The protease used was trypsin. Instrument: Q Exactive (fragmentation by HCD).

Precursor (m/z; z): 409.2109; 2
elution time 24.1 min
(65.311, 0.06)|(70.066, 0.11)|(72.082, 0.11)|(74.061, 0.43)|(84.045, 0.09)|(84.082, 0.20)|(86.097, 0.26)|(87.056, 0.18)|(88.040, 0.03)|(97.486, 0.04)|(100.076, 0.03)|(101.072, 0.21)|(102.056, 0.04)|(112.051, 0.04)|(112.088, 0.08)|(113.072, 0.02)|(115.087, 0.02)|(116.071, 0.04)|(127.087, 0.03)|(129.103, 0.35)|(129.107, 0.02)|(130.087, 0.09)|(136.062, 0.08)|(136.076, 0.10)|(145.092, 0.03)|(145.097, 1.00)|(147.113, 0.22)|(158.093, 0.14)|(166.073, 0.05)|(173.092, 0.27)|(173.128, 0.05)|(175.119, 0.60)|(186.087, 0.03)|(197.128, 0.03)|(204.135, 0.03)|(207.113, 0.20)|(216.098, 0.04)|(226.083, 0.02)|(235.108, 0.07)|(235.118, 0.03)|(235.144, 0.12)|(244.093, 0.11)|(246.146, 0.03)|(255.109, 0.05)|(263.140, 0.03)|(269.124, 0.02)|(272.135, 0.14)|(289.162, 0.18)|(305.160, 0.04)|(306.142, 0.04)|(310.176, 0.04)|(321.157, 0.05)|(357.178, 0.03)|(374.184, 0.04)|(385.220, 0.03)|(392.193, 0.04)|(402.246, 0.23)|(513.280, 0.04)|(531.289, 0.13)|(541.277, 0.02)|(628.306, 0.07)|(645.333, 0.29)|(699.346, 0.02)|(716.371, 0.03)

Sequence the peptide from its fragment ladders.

The precursor at m/z 409.2109 with charge 2+ has a neutral mass of 816.407 Da.

Starting from water plus a proton (19.018), the y series reads from the C-terminus:
y1 175.119: +156.101 = R
y2 289.162: +114.043 = N
y3 402.246: +113.084 = L/I
y4 531.289: +129.043 = E
y5 645.333: +114.044 = N
y6 716.371: +71.038 = A
End of the y ladder to MH+: 101.04 = T

So the match is TANEINR, and its mass works out to 816.409 Da. The steps do not tell L from I, so the letters chosen there are not shown by the ladders.

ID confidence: 90%
Peaks accounted for:
a1	74.061
imm E-H2O	84.045
imm L/I	86.097
imm N	87.056
imm E	102.056
imm R-NH3	112.088
a2	145.097
y1-NH3	158.093
b2	173.092
y1	175.119
int. AN	186.087
int. NE-CO	216.098
int. NE-H2O	226.083
int. NE	244.093
b3-H2O	269.124
y2-NH3	272.135
y2	289.162
int. NEI	357.178
y3-NH3	385.220
y3	402.246
y4-H2O	513.280
y4	531.289
y5-NH3	628.306
y5	645.333
y6-NH3	699.346
y6	716.371